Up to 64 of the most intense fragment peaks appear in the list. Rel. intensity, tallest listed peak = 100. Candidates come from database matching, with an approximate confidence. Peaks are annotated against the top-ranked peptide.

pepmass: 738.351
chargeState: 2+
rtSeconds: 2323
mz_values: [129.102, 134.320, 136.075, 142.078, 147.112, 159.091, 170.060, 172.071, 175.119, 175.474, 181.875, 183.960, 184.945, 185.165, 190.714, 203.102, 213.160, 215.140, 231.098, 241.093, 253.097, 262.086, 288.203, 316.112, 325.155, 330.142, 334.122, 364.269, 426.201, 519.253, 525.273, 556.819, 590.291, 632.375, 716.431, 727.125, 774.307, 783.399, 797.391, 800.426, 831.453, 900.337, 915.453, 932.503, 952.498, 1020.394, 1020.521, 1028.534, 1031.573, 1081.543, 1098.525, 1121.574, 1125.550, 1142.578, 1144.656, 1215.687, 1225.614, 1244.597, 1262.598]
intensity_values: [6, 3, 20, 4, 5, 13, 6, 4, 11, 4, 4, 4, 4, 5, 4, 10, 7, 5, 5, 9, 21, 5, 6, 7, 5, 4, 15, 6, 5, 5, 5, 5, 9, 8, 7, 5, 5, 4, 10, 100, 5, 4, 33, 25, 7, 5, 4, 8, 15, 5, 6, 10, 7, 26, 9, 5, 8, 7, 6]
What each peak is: 175.119 y1 +R | 519.253 y4 +EQS | 590.291 y5 +A | 800.426 y7 +PL | 915.453 y8 +D | 1028.534 y9 +I | 1142.578 y10 +N | 334.122 b2 +WM[Oxidation] | 783.399 y7-17 | 1125.550 y10-17 | 1225.614 y11-64 | 316.112 b2-18 | 262.086 int. M[Oxidation]N | 159.091 imm W
Suggested sequence: WM[Oxidation]NIDPLAEQSR (prob. 0.99)
Molecular formula: C63H98N18O21S | Monoisotopic mass: 1474.6875 Da | Cleavages seen: 7 of 11 | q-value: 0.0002 | Source protein: YD repeat-containing protein (Fjoh_3729, A5FDH8) | Organism: Flavobacterium johnsoniae | Neutral mass: 1474.687 Da | Residues whose order the peaks leave open: W1-M2, P6-L7, E9-S11
Looks chimeric with: NGSALVTDVTVELR/2 at m/z 737.40, with 172.071 b2 | 288.203 y2 | 330.142 b4 | 716.431 y6 | 831.453 y7 | 932.503 y8 | 1031.573 y9 | 1144.656 y10 | 1215.687 y11

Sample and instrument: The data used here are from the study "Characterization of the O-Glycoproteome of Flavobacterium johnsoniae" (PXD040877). The sample analysed here came from Flavobacterium johnsoniae UW101. Conditions of this sample: strain: UW101; extract: SDS-PAGE gel bands, trypsin digest. The digest was prepared with trypsin. Data acquired on Orbitrap Fusion Lumos.